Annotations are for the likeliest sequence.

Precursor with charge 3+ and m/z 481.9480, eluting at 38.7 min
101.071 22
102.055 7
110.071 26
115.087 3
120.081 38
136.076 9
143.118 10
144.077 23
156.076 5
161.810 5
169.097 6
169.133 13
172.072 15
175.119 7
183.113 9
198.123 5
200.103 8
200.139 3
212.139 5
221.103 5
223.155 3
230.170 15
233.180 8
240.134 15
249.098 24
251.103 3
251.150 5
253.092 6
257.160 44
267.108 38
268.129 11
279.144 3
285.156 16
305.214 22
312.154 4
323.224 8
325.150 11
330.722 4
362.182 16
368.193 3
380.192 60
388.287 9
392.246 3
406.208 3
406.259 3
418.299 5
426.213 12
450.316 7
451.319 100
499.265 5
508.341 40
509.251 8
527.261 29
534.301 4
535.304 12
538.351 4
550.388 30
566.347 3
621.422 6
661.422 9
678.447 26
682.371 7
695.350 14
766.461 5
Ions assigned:
mz,ion
451.319,y1
380.192,b3
267.108,b2
120.081,immonium F
550.388,y2
527.261,b4
110.071,immonium H
678.447,y3
249.098,b2-H2O
305.214,intact tag
101.071,immonium Q
362.182,b3-H2O
240.134,int PAA
695.350,b6
661.422,y3-NH3
509.251,b4-H2O
200.103,int AQ
102.055,a1
169.097,int PA
499.265,a4
251.150,int HL
223.155,int HL-CO
368.193,int PAAQ
Rank 1: EHLFPAAQVK[+304.2071]
Confidence: near certain
Molecular formula: C61[13C]7H107N15[15N]2O17
Monoisotopic mass: 1442.8206 Da
Error: +1.1 ppm
Matched intensity: 58%
Backbone bonds with an ion: 7 of 9
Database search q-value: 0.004
Protein match: Short-chain specific acyl-CoA dehydrogenase, mitochondrial (ACADS, P16219)
Residues: 63-72
Organism: Homo sapiens
Measured neutral mass: 1442.822 Da

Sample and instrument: Sample organism: Homo sapiens. Conditions of this sample: strain: PC3; fraction: 7. Protease for the digest: trypsin. These are HCD spectra acquired on Q Exactive.